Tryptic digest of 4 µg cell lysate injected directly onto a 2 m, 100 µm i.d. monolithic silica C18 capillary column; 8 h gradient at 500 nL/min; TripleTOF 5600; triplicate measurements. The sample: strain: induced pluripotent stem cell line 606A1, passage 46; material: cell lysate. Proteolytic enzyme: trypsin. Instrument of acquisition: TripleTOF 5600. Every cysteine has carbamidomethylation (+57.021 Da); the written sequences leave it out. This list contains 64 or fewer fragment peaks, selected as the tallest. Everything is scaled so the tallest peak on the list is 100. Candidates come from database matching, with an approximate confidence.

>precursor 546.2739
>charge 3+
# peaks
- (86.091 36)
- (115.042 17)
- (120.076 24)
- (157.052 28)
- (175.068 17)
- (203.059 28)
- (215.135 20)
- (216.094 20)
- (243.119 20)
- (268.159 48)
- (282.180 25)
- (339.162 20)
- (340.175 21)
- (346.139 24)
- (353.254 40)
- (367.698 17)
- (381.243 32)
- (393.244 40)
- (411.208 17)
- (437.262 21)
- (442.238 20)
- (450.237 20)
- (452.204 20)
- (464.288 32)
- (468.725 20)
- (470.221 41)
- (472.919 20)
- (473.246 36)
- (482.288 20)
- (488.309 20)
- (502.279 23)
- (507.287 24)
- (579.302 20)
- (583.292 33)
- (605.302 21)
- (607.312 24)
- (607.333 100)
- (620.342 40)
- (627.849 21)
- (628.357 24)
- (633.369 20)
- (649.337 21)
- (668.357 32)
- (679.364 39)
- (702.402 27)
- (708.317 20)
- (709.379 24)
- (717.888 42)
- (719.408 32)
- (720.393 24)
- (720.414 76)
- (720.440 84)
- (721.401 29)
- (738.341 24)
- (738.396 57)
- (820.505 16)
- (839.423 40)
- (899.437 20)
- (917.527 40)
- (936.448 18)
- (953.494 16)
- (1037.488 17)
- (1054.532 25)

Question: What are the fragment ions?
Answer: [(175.068, "a2+"), (346.139, "MDV internal"), (393.244, "y3+"), (411.208, "y7-H2O++"), (452.204, "b5-H2O+"), (468.725, "y8-NH3++"), (470.221, "b5+"), (607.333, "y5+"), (709.379, "y13-NH3++"), (717.888, "y13++"), (738.396, "y6+"), (839.423, "y7+"), (899.437, "b9+"), (936.448, "y8-NH3+"), (953.494, "y8+"), (1037.488, "y9-NH3+"), (1054.532, "y9+")]

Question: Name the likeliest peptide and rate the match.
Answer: SDPGLLTNTMDVFVK
Confidence: 99%

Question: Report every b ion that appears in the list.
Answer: b5 and b9.

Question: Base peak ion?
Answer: m/z 607.333 is due to y5+, that is, the last 5 residues (DVFVK), charge 1+.

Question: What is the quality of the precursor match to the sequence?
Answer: Using the theoretical m/z of 546.2799, one obtains an error of -10.9 ppm.